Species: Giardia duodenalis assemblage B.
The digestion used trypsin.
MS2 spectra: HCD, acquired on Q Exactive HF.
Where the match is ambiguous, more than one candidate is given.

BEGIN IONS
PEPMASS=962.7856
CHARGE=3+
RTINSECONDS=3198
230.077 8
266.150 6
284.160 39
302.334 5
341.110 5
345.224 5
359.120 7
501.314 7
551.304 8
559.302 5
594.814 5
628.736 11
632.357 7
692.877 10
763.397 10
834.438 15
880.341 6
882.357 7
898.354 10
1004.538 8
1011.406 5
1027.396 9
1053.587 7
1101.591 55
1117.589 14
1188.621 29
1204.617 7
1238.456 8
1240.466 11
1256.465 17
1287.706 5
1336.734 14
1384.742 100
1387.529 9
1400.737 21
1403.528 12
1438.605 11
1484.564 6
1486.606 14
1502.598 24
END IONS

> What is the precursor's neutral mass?
A neutral mass of 2885.335 Da follows from (m/z − 1.00728) × 3.

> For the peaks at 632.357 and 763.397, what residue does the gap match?
Gap 131.040: methionine (M), residue mass 131.040.

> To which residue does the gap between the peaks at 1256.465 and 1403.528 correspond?
Subtraction gives 147.063, which matches the residue mass of phenylalanine (F) (147.068).

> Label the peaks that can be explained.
{"y3 +GLR": 345.224, "y5 +GV": 501.314, "y6 +M": 632.357, "y7 +M": 763.397, "y8 +A": 834.438, "y10 +GL": 1004.538, "y11 +P": 1101.591, "y11 2+": 551.304, "y12 +S": 1188.621, "y12 2+": 594.814, "y14 +PV": 1384.742, "y14 2+": 692.877, "b8": 898.354, "b9 +E": 1027.396, "b12 +GGD": 1256.465, "b12 2+": 628.736, "b13 +F": 1403.528, "b14 +V": 1502.598, "b8-H2O": 880.341, "b12-H2O": 1238.456, "b14-CH4SO": 1438.605, "GGD internal": 230.077, "PVS-H2O internal": 266.150, "PVS internal": 284.160, "EGGD internal": 359.120}

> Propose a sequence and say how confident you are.
EGGPHC(cam)M(ox)LEGGDFVPVSPGLAMMGVGLR (98%)